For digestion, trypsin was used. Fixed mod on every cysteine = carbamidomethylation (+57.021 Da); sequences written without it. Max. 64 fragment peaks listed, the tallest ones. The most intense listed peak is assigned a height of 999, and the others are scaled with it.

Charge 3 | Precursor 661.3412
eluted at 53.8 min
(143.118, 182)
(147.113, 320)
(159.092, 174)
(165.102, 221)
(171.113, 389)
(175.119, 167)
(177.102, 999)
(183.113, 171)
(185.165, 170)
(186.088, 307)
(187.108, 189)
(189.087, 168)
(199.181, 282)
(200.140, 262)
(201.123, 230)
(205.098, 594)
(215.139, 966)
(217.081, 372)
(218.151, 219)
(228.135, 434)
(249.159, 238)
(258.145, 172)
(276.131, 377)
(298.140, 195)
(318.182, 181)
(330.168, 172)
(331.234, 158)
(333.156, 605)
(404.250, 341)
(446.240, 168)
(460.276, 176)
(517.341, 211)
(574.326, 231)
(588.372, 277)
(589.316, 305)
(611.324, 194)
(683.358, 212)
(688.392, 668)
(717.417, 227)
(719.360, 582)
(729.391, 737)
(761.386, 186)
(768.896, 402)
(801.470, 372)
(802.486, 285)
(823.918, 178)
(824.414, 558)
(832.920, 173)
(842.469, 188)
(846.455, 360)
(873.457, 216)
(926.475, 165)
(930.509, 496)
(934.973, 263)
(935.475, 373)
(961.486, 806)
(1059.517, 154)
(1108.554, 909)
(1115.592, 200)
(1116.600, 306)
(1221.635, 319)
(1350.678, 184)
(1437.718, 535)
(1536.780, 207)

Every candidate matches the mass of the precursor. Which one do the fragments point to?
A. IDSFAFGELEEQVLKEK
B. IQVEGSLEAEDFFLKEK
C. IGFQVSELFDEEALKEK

The answer is C, IGFQVSELFDEEALKEK. The number of matched b and y ions is 4 for A, 4 for B and 21 for C.

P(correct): 99%
Marked peaks:
- y1, 147.113
- y3, 404.250
- y4, 517.341
- y5, 588.372
- y6, 717.417
- y7, 846.455
- y8, 961.486
- y9, 1108.554
- y10, 1221.635
- y10²⁺, 611.324
- y11, 1350.678
- y12, 1437.718
- y12²⁺, 719.360
- y13, 1536.780
- y13²⁺, 768.896
- y14²⁺, 832.920
- y16²⁺, 934.973
- b2, 171.113
- b3, 318.182
- b4, 446.240
- b7, 761.386
- y2-H2O, 258.145
- y14-H2O²⁺, 823.918
- y14-NH3²⁺, 824.414
- a2, 143.118
- int(SEL), 330.168
- int(GFQ), 333.156
- y16²⁺ M+1, 935.475